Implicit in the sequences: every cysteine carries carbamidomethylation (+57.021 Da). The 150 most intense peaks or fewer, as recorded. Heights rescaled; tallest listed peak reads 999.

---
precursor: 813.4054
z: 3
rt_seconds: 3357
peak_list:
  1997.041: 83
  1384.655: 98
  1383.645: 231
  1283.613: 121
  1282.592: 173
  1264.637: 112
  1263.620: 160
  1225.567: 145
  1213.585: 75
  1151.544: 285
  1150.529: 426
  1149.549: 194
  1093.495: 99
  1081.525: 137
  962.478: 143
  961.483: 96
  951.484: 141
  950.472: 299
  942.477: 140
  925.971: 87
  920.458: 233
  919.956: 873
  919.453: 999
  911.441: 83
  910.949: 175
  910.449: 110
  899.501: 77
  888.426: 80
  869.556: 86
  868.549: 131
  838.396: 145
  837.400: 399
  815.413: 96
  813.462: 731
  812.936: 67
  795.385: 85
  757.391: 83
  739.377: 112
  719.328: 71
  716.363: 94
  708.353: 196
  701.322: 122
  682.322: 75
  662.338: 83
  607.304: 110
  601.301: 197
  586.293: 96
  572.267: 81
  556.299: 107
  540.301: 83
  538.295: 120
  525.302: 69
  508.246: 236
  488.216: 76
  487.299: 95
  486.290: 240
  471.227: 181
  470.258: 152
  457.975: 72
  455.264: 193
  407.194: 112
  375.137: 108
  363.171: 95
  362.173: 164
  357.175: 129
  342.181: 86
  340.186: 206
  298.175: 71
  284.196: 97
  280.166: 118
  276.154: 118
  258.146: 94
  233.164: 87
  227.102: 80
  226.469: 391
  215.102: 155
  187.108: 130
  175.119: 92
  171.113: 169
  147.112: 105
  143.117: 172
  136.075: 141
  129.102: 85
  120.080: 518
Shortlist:
1. GLLDAMPPFITGGSMIETVTMEK (confidence 99%)
Modified residues: none
Molecular formula: C107H176N24O34S3
Calculated mass: 2437.1943 Da
Bonds covered: 17 of 22
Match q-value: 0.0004
Neutral mass: 2437.194 Da
Marked peaks:
120.080: imm(F)
129.102: y1-H2O
143.117: a2
147.112: y1
171.113: b2
258.146: y2-H2O
276.154: y2
284.196: b3
342.181: int PPF
407.194: y3
455.264: int PPFI
470.258: b5
508.246: y4
601.301: b6
607.304: y5
708.353: y6
837.400: y7
910.449: y17-H2O 2+
910.949: y17-NH3 2+
919.453: y17 2+
919.956: y17 2+ iso1
920.458: y17 2+ iso2
942.477: b9
950.472: y8
1081.525: y9
1150.529: y10-H2O
1225.567: y11
1282.592: y12
1383.645: y13
1384.655: y13 iso1

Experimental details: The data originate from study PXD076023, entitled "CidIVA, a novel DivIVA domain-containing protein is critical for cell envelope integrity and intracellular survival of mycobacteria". Sample details: organism: Mycobacterium smegmatis; material: cell lysate immunoprecipitate; treatment: anti-FLAG pull-down; time: 12 h growth. Proteins were subjected to digestion with trypsin. Recorded with HCD fragmentation (instrument: orbitrap).